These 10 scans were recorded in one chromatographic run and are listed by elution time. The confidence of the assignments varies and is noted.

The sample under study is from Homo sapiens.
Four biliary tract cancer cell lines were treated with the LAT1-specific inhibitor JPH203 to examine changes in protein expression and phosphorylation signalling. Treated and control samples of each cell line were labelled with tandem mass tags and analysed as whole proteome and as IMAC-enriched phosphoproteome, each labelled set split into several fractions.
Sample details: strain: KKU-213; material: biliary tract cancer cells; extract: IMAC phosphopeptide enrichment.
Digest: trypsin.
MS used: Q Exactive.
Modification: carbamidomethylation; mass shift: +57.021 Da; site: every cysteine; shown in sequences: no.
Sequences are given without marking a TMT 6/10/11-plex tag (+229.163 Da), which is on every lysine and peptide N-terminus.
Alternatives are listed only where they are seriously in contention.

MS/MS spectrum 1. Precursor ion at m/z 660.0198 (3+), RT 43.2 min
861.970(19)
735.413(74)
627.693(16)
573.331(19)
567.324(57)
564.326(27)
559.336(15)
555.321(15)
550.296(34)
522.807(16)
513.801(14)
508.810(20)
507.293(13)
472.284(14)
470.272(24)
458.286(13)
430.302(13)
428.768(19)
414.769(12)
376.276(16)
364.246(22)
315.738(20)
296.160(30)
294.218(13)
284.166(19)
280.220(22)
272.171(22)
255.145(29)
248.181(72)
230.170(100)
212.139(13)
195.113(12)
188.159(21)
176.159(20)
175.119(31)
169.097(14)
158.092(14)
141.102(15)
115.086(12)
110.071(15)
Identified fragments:
mz,ion
230.170,intact tag
735.413,y7
567.324,y5
550.296,y5-NH3
175.119,y1
296.160,internal-PPT
255.145,y2-NH3
470.272,y4
364.246,b3-H3PO4(2+)
272.171,y2
284.166,y5(2+)
573.331,b7-H3PO4(2+)
428.768,b4-H3PO4(2+)
522.807,b6-H3PO4(2+)
141.102,internal-PA-CO
472.284,b5-H3PO4(2+)
158.092,y1-NH3
169.097,internal-PA
294.218,b1(2+)
195.113,internal-PP
Assignment: KAS[Phospho]ESTTPAPPTPR (good)
Calculated monoisotopic mass: 1977.0338 Da
Species: Homo sapiens

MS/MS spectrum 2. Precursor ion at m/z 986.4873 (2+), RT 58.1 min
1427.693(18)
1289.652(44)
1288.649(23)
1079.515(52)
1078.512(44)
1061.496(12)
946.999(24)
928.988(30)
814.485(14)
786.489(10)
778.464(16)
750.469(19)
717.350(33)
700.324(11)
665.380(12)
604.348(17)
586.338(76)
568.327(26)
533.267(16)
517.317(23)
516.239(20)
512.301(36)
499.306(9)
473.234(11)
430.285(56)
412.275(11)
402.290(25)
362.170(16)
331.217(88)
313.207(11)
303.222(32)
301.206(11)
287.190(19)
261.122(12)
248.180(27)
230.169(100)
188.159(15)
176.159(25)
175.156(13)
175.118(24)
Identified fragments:
mz,ion
230.169,intact tag
331.217,b1
586.338,b4-H3PO4
430.285,b2
1079.515,y10 13C
1078.512,y10
717.350,y7
303.222,a1
402.290,a2
175.118,y1
1288.649,y12
517.317,b3
516.239,y5-NH3
362.170,internal-PYT
533.267,y5
261.122,internal-PY
1061.496,y10-NH3
700.324,y7-NH3
412.275,b2-H2O
499.306,b3-H2O
Assignment: TVSS[Phospho]PIPYTPSPSSSR (good)
Calculated monoisotopic mass: 1970.9553 Da
Species: Homo sapiens

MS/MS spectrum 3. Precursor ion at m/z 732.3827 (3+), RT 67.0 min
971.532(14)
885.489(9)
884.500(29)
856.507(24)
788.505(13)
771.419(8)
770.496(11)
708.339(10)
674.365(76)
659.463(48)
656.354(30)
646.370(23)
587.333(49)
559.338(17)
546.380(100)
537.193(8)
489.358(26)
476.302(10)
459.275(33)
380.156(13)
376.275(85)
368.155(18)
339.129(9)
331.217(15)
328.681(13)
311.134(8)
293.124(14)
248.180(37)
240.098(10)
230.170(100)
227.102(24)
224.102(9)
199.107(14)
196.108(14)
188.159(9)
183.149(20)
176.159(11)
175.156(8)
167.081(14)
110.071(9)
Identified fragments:
mz,ion
230.170,intact tag
546.380,y3
376.275,y1
674.365,b4
587.333,b3
659.463,y4
459.275,b2
656.354,b4-H2O
884.500,b6
489.358,y2
856.507,a6
227.102,internal-PE
646.370,a4
559.338,a3
331.217,b1
199.107,internal-PE-CO
971.532,b7
788.505,y5
770.496,y5-H2O
771.419,b5
Assignment: TQQSPISN[Deamidated]GS[Phospho]PELGIK (fair) or TQQSPISNGS[Phospho]PELGIK selected as M+1 (speculative)
Species: Homo sapiens

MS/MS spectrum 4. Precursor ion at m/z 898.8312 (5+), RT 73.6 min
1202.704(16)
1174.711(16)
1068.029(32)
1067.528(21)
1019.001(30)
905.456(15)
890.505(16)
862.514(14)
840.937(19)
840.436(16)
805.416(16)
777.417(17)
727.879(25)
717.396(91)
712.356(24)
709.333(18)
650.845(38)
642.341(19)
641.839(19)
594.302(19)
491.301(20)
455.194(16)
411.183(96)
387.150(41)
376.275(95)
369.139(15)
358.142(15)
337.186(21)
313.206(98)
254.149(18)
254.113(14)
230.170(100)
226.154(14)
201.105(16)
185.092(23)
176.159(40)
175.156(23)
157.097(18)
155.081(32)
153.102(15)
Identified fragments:
mz,ion
230.170,intact tag
411.183,b1
376.275,y1
717.396,y4
387.150,internal-PSSD
650.845,b9(2+)
1068.029,y17-H3PO4(2+) 13C
155.081,internal-PG
1019.001,y16-H3PO4(2+)
727.879,b11(2+)
185.092,internal-SP
1067.528,y17-H3PO4(2+)
491.301,y2
642.341,b9-H2O(2+) 13C
641.839,b9-H2O(2+)
840.937,y13-H3PO4(2+) 13C
594.302,b8(2+)
254.149,internal-PGV
157.097,internal-GV
777.417,b12(2+)
840.436,y13-H3PO4(2+)
1202.704,b9-H3PO4
455.194,internal-EPPM
358.142,internal-PME
Assignment: T[Phospho]PPRDLPTIPGVTSPSSDEPPMEASQSHLRNS[Phospho]PEDK selected as M+2 (tentative) or T[Phospho]PPRDLPTIPGVTSPSSDEPPMEAS[Phospho]QSHLRNSPEDK selected as M+2 (speculative) or T[Phospho]PPRDLPTIPGVTSPSSDEPPMEASQS[Phospho]HLRNSPEDK selected as M+2 (speculative)
Species: Homo sapiens

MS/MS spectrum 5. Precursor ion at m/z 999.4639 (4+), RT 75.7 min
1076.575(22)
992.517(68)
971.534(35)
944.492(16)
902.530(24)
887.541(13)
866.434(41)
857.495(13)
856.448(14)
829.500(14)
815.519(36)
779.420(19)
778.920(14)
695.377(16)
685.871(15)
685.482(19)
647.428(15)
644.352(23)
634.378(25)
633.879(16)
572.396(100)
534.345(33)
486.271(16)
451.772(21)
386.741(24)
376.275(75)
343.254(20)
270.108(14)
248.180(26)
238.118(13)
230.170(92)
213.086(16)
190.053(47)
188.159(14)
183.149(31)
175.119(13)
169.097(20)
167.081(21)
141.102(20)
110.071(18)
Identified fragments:
mz,ion
230.170,intact tag
992.517,y17(2+)
866.434,y7
971.534,b8-H3PO4
1076.575,y9
343.254,b1
175.119,y1
857.495,b7-H3PO4
Assignment: ITS[Phospho]VSTGNLCTEEQT[Phospho]PPPRPEAYPIPTQTYTR selected as M+1 (speculative) or IT[Phospho]SVSTGNLCTEEQT[Phospho]PPPRPEAYPIPTQTYTR selected as M+1 (speculative) or ITSVS[Phospho]TGNLCTEEQT[Phospho]PPPRPEAYPIPTQTYTR selected as M+1 (speculative)

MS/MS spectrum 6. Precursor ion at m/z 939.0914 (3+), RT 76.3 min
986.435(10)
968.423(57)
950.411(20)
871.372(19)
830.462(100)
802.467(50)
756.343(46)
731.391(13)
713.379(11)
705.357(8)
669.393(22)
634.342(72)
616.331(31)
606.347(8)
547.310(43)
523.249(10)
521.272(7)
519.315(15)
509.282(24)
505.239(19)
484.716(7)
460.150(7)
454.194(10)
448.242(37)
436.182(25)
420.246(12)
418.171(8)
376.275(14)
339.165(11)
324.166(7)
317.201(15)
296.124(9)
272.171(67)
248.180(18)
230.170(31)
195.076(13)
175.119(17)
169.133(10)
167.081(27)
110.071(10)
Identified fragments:
mz,ion
830.462,b6
634.342,b4
272.171,y2
802.467,a6
756.343,y7-H3PO4
547.310,b3
448.242,b2
616.331,b4-H2O
230.170,intact tag
509.282,y5-H3PO4
175.119,y1
519.315,a3
317.201,b1
731.391,b5
420.246,a2
713.379,b5-H2O
606.347,a4
Assignment: SMVSPVPS[Phospho]PTGTISVPNSCPAS[Phospho]PR selected as M+1 (tentative) or SMVSPVPSPTGTIS[Phospho]VPNSCPAS[Phospho]PR selected as M+1 (speculative) or SMVSPVPS[Phospho]PTGTIS[Phospho]VPNSCPASPR selected as M+1 (speculative) or SMVSPVPSPTGT[Phospho]ISVPNSCPAS[Phospho]PR selected as M+1 (speculative)

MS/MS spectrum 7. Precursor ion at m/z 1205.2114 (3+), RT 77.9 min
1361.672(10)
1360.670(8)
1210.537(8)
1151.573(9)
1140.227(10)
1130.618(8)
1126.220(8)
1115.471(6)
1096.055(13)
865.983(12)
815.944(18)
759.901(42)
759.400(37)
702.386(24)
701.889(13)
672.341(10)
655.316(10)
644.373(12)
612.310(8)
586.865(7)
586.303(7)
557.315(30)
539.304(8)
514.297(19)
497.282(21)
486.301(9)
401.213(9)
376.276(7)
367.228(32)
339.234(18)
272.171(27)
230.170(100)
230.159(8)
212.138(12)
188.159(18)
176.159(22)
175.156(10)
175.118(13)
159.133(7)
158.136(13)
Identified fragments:
mz,ion
230.170,intact tag
759.901,b9(2+) 13C
759.400,b9(2+)
367.228,b1
557.315,y4
272.171,y2
702.386,b8(2+) 13C
514.297,b2
815.944,b10(2+)
339.234,a1
175.118,y1
701.889,b8(2+)
644.373,b7(2+)
655.316,y5-NH3
672.341,y5
486.301,a2
539.304,y4-H2O
586.865,b6(2+)
Assignment: HFSTLKDDDLVEFS[Phospho]DLES[Phospho]EDDERPR selected as M+1 (firm)
Calculated monoisotopic mass: 3611.6112 Da
Species: Homo sapiens

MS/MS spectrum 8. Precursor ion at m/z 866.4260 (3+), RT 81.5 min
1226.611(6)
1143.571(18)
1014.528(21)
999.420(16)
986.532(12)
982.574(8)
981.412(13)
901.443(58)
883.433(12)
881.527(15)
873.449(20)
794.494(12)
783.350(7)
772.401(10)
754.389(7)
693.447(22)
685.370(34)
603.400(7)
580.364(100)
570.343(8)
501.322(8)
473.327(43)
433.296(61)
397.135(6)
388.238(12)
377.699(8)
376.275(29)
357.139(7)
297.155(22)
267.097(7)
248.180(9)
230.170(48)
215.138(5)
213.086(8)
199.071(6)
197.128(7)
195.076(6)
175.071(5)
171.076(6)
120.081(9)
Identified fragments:
mz,ion
580.364,y3
433.296,y2
901.443,b7-H3PO4
230.170,intact tag
473.327,a3
685.370,b5-H3PO4
376.275,y1
693.447,y4
1014.528,b8-H3PO4
1143.571,b9-H3PO4
999.420,b7
881.527,y6
981.412,b7-H2O
794.494,y5
388.238,b2
772.401,b6-H3PO4
120.081,immonium F
570.343,b4-H3PO4
501.322,b3
982.574,y7
783.350,b5
197.128,internal-TL-H2O
215.138,internal-TL
Assignment: GTLS[Phospho]DSEIETNSATSTIFGK selected as M+1 (firm)
Calculated monoisotopic mass: 2595.2723 Da
Species: Homo sapiens

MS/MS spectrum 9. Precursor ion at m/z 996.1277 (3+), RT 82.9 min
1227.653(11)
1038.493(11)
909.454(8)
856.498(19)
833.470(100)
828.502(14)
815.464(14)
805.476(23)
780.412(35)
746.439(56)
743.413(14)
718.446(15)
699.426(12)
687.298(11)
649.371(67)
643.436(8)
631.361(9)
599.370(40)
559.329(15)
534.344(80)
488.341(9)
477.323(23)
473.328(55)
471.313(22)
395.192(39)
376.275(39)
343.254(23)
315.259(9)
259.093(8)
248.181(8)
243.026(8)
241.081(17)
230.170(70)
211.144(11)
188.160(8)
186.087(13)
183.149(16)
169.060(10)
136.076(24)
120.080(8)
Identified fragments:
mz,ion
833.470,b5
534.344,y3
230.170,intact tag
649.371,y4
746.439,b4
599.370,b3
376.275,y1
136.076,immonium Y
477.323,y2
343.254,b1
805.476,a5
471.313,b2
241.081,internal-EE-H2O
183.149,internal-PL-CO
718.446,a4
815.464,b5-H2O
186.087,internal-GQ
1227.653,b9-H3PO4
211.144,internal-PL
631.361,y4-H2O
315.259,a1
120.080,immonium F
259.093,internal-EE
Assignment: LQQFSPLS[Phospho]DYEGQEEEM[Oxidation]N[Deamidated]GTK selected as M+1 (good)
Calculated monoisotopic mass: 2984.3404 Da
Species: Homo sapiens

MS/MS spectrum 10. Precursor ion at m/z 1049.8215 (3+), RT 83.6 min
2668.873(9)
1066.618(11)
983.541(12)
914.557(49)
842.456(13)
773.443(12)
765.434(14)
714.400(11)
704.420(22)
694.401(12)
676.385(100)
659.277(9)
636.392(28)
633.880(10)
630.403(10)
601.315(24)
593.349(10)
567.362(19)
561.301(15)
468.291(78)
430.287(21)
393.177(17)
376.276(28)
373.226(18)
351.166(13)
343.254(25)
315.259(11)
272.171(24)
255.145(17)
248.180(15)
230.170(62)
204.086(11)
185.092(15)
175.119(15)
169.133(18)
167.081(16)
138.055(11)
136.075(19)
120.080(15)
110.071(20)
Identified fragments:
mz,ion
676.385,b4-H2O
468.291,y4
230.170,intact tag
914.557,y8
343.254,b1
272.171,y2
704.420,y6
430.287,b2
110.071,immonium H
136.075,immonium Y
567.362,y5
255.145,y2-NH3
175.119,y1
773.443,b5-H2O
694.401,b4
315.259,a1
593.349,b3
Assignment: ISYTPPES[Phospho]PVPS[Phospho]YASST[Phospho]PLHVPVPR (speculative) or ISYTPPES[Phospho]PVPSYAS[Phospho]ST[Phospho]PLHVPVPR (speculative) or ISYTPPES[Phospho]PVPSY[Phospho]ASST[Phospho]PLHVPVPR (speculative) or ISYTPPES[Phospho]PVPSYASS[Phospho]T[Phospho]PLHVPVPR (speculative)